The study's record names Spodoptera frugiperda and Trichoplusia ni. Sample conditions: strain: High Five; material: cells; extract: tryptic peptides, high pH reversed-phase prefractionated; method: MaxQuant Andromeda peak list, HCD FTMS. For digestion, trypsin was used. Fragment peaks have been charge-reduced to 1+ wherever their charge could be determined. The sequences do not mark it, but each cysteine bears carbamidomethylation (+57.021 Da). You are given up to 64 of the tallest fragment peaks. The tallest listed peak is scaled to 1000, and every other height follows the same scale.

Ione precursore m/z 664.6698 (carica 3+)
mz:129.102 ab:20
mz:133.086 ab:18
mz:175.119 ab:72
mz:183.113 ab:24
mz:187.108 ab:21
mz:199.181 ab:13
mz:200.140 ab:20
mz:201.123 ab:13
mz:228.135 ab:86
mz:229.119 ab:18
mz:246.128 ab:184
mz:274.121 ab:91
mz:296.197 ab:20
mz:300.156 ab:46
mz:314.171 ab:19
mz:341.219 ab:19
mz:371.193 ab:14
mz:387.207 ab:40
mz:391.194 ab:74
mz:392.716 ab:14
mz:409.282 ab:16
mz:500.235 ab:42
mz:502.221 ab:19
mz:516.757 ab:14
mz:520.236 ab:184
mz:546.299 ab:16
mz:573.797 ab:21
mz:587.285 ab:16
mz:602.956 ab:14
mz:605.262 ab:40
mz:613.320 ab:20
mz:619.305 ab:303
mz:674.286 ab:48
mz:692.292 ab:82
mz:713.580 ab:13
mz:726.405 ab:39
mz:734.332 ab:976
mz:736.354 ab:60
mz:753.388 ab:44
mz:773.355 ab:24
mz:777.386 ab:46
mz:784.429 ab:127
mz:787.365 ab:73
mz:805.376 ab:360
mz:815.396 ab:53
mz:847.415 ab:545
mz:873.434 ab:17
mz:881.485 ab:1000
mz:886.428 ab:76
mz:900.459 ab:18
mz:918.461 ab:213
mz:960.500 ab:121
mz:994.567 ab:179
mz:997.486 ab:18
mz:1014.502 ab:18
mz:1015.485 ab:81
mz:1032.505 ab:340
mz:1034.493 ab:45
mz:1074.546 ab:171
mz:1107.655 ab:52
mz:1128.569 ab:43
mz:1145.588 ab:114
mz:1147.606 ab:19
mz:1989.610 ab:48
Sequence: KSEMESILNLLDVESER (99%)
PTMs: none
Chemical formula: C83H142N22O32S
Calculated mass: 1990.9881 Da
Precursor error: -0.3 ppm
Intensity explained: 62%
Backbone bonds with an ion: 11 of 16
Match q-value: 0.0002
Neutral mass: 1990.988 Da
Order not fixed by the main ion series: K1-E5, S15-E16
What each peak is: y1 at 175.119, int(SI-H2O) at 183.113, int(LN-CO) at 200.140, int(SI) at 201.123, int(LN) at 228.135, int(LD) at 229.119, int(ILN) at 341.219, y3 at 391.194, y4-H2O at 502.221, b9++ at 516.757, y4 at 520.236, b5 at 605.262, y5 at 619.305, b6-H2O at 674.286, b6 at 692.292, y6 at 734.332, a7 at 777.386, b7-H2O at 787.365, b7 at 805.376, y7 at 847.415, b8 at 918.461, y8 at 960.500, b9-H2O at 1014.502, b9-NH3 at 1015.485, b9 at 1032.505, y9 at 1074.546, b10-NH3 at 1128.569, b10 at 1145.588